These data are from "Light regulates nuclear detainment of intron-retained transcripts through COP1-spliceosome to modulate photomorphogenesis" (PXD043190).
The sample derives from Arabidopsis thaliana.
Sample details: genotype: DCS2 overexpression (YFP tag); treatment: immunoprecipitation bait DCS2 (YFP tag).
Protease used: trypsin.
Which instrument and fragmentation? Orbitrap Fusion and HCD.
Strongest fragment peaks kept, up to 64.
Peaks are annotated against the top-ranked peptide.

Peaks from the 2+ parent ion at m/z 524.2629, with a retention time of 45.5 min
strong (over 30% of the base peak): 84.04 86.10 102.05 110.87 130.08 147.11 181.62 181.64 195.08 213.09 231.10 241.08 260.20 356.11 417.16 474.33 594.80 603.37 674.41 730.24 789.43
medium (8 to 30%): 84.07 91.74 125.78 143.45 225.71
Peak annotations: 147.11 [y_1], 260.20 [y_2], 474.33 [y_4], 603.37 [y_5], 674.41 [y_6], 789.43 [y_7], 130.08 [y_1-17], 241.08 [b_2-18], 356.11 [b_3-18], 102.05 [a_1], 231.10 [a_2], 417.16 [int. DAET], 84.04 [immonium E-18], 86.10 [immonium L/I]
Proposed peptides:
1. EEDAETLLK - very strong
Mods: none | Matched intensity: 67% | Measured neutral mass: 1046.511 Da | Order not shown by the fragments: T6-L7